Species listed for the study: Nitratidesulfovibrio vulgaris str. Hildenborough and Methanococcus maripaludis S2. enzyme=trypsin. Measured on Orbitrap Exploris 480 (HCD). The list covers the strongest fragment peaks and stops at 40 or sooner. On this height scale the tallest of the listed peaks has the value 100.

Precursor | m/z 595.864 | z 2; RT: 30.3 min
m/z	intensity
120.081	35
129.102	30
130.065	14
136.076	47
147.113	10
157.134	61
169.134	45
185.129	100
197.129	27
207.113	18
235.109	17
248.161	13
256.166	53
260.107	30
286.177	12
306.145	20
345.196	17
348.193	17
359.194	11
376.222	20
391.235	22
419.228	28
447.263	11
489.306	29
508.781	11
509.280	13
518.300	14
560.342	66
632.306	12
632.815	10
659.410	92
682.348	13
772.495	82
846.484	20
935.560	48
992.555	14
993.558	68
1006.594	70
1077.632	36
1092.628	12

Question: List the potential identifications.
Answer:
* IAAYLVALQTK (very strong, 99%)

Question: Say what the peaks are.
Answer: b2+ = 185.129 | y6+ = 659.410 | y7+ = 772.495 | y9+ = 1006.594 | y5+ = 560.342 | a2+ = 157.134 | b3+ = 256.166 | y8+ = 935.560 | immonium Y = 136.076 | y10+ = 1077.632 | y1-H2O+ = 129.102 | y4+ = 489.306 | b4+ = 419.228 | a4+ = 391.235 | y3+ = 376.222 | internal AAY = 306.145 | internal AY-CO = 207.113 | internal AYL = 348.193 | internal AY = 235.109 | y2+ = 248.161 | internal AYLV = 447.263 | y3-NH3+ = 359.194 | y1+ = 147.113

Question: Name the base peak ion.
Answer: Identity of m/z 185.129: b2+ - the first 2 residues (IA), charge 1+.

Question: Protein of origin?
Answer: Anthranilate phosphoribosyltransferase (trpD, Q6LYI4, Methanococcus maripaludis), residues 31 to 41.

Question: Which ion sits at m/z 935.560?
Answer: m/z 935.560 is labelled y8+, which refers to the last 8 residues (YLVALQTK), charge 1+.

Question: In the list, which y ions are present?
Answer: y1, y2, y3, y4, y5, y6, y7, y8, y9 and y10.